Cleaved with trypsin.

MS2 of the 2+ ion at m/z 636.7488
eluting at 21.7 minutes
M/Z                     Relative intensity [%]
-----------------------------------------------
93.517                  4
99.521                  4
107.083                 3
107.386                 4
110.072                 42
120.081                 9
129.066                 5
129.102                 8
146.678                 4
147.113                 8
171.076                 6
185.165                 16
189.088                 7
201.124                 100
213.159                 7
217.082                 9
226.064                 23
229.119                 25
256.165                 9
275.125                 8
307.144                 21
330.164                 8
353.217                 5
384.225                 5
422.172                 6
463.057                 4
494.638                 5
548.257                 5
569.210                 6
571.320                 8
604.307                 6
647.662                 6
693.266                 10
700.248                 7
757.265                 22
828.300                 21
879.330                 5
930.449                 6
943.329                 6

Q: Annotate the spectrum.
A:
201.124 a2
229.119 b2
757.265 y6
828.300 y7
307.144 y2
693.266 y6-CH4SO
217.082 internal TD
147.113 y1
330.164 b3
129.102 y1-H2O
700.248 y5
189.088 internal TD-CO
422.172 y3
569.210 y4
943.329 y8
879.330 y8-CH4SO
129.066 internal AG

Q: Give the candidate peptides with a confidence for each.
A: DLTDAGMM(+15.99)DC(+57.02)K
Match probability: 0.85
Other candidates: DLTDAGM(+15.99)MDC(+57.02)K, probability 0.15

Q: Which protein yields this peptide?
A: Elongation factor Ts (tsf, P55975, Helicobacter pylori), residues 14 to 24.